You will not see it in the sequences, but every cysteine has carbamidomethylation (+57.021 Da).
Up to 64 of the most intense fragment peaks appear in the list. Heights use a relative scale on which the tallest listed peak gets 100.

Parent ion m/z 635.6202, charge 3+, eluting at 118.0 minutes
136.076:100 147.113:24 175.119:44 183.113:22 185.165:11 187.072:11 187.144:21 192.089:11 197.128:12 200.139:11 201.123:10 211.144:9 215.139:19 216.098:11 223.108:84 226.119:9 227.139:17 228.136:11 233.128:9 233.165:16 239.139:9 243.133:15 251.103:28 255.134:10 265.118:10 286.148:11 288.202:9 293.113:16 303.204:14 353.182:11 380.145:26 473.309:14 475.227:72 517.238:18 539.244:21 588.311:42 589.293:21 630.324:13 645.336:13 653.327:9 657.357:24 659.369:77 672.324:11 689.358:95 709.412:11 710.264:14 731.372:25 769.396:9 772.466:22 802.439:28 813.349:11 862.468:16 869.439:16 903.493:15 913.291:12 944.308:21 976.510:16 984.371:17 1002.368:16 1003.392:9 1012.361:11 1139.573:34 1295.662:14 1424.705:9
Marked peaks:
y1 +K 147.113
y3 +GV 303.204
y5 +GL 473.309
y7 +GE 659.369
y8 +L 772.466
y9 +M 903.493
b7 710.264
b9 +YE 1002.368
y11-H2O 2+ 589.293
b9-H2O 984.371
int(GLG) 228.136
int(YES) 380.145
immonium Y 136.076
Putative IDs: {"TGYESGDYEMLGEGLGVK": "fairly confident"}
Chemical formula: C82H125N19O31S
Theoretical neutral mass: 1903.8510 Da
Explained intensity: 27%
Bond coverage: 7 of 17
From protein: Dynactin subunit 2 (Dctn2, Q99KJ8)
Position in protein: 79-96
Organism: Mus musculus
Residues whose order the peaks leave open: T1-D7, Y8-E9, G12-E13, G14-L15, G16-V17

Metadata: The sample was prepared from Mus musculus. Recorded for this sample: material: whole brain lysate immunoprecipitate; treatment: control IgG IP; extract: gel plug in-gel tryptic digest. The protease here was trypsin. Acquisition was done on Q Exactive Plus.